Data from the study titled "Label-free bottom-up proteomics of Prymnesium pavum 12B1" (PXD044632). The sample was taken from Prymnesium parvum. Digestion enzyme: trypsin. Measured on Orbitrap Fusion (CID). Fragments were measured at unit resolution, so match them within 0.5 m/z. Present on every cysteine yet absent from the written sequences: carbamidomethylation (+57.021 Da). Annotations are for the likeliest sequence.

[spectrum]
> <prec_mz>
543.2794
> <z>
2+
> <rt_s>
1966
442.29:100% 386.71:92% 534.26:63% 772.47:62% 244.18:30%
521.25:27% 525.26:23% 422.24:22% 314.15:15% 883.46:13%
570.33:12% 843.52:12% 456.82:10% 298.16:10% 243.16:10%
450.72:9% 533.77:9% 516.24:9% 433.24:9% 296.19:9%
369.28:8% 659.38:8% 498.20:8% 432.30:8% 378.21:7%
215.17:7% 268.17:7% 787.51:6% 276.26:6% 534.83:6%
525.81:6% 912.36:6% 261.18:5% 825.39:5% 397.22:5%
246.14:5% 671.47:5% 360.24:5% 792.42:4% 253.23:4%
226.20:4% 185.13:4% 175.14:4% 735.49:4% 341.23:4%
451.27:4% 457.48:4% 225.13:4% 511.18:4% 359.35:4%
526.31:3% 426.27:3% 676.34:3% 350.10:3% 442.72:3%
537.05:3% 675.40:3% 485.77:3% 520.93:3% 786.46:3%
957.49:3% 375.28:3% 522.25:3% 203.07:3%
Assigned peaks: 175.14 = y1 | 215.17 = a2 | 225.13 = b2-H2O | 243.16 = b2 | 276.26 = y2 | 296.19 = b3-H2O | 314.15 = b3 | 375.28 = y3 | 386.71 = y7++ | 422.24 = y8++ | 432.30 = y4 | 534.26 = precursor-H2O++ | 675.40 = y6 | 772.47 = y7 | 792.42 = b8-H2O | 825.39 = y8-H2O | 843.52 = y8 | 883.46 = a9
Interpretation: ELAPENGVTR (confidence 99%)
Elemental formula: C45H76N14O17 | Mass error: -6.5 ppm | Backbone bonds with an ion: 7 of 9 | Order not fixed by the main ion series: E1-L2, E5-N6